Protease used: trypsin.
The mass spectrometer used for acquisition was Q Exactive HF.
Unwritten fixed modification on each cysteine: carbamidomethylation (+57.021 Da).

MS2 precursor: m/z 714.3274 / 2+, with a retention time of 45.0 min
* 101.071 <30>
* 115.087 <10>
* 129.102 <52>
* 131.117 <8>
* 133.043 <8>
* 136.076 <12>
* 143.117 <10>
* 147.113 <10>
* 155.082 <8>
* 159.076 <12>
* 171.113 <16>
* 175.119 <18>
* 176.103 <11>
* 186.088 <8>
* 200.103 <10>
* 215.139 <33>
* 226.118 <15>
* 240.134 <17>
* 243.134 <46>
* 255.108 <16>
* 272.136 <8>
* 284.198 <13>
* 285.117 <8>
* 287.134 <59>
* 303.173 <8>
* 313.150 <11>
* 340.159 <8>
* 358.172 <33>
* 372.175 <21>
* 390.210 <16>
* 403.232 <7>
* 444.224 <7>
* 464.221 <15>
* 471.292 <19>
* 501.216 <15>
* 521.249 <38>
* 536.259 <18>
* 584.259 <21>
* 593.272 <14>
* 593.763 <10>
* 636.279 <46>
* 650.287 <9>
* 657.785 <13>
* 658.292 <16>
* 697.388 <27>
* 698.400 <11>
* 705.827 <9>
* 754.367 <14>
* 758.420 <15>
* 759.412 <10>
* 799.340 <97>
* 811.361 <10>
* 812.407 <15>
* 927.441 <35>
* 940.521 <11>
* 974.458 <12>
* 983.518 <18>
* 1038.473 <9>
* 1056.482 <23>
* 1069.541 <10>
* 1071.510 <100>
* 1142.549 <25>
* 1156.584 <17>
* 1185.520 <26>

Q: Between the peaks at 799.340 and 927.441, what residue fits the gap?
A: The observed gap, 128.101, agrees with the residue mass of lysine (K), 128.095.

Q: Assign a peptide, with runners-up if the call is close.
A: LEEEKYDMSGAR - near certain, 99%

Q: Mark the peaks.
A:
m/z 136.076: Y immonium
m/z 175.119: y_1
m/z 215.139: a_2
m/z 243.134: b_2
m/z 303.173: y_3
m/z 372.175: b_3
m/z 390.210: y_4
m/z 464.221: y_8²⁺
m/z 501.216: b_4
m/z 521.249: y_5
m/z 584.259: y_10-H2O²⁺
m/z 593.272: y_10²⁺
m/z 636.279: y_6
m/z 657.785: y_11²⁺
m/z 658.292: y_11²⁺ isotope
m/z 799.340: y_7
m/z 927.441: y_8
m/z 1038.473: y_9-H2O
m/z 1056.482: y_9
m/z 1185.520: y_10

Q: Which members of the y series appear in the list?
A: y1, y3, y4, y5, y6, y7, y8, y9, y10 and y11.

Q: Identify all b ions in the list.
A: b2, b3 and b4.

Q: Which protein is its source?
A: Caspase-14 (CASP14, P31944), residues 7 to 18.